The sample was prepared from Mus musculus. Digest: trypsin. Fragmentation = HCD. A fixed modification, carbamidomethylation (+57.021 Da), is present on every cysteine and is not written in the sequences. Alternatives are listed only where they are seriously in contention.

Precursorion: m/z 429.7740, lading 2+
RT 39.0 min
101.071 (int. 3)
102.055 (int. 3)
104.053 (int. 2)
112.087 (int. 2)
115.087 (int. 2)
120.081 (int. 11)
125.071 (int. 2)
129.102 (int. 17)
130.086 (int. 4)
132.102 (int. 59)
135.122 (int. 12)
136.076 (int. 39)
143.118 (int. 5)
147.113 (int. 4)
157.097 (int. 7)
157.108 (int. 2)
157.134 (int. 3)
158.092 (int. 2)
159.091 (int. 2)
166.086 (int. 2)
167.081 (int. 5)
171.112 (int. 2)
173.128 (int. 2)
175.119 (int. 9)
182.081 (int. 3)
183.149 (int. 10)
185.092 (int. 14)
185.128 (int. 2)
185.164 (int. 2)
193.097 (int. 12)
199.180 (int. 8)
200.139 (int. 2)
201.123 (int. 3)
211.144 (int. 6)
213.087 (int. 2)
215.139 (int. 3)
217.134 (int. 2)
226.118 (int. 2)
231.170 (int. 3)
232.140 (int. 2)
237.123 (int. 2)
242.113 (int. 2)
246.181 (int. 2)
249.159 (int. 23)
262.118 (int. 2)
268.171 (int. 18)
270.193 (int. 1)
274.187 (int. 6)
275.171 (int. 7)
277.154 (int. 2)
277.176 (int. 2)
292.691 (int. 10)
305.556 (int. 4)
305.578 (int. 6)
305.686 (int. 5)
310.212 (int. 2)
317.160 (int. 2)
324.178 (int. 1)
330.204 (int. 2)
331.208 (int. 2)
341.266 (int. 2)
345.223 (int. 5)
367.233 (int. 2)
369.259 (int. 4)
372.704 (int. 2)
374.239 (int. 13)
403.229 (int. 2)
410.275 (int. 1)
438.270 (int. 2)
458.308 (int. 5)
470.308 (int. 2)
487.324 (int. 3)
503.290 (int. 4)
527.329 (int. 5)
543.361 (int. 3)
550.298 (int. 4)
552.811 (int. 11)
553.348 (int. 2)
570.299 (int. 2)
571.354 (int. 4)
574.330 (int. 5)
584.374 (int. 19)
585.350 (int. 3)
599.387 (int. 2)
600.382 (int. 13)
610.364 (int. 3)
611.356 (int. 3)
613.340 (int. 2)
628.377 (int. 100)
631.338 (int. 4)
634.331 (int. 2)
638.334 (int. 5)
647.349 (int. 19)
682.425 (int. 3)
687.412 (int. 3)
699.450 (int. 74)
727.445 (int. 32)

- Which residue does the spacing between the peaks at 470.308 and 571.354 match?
  The spacing comes out at 101.046. That corresponds to threonine (T), residue mass 101.048.

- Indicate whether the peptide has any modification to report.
  No, none to report.

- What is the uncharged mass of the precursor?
  857.533 Da, found by subtracting 1.00728 from the m/z and multiplying the difference by 2.

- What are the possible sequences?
  RLVTTGVL (prob. 98%)

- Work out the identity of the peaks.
  imm. R-NH3 at 112.087, y1 at 132.102, y2 at 231.170, b2 at 270.193, b5-H2O++ at 277.176, b6-H2O++ at 305.686, a3 at 341.266, b3 at 369.259, b4 at 470.308, a5 at 543.361, b5-H2O at 553.348, b5 at 571.354, a6 at 600.382, b6-H2O at 610.364, b6-NH3 at 611.356, b6 at 628.377, a7 at 699.450, b7 at 727.445

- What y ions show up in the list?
  y1 and y2.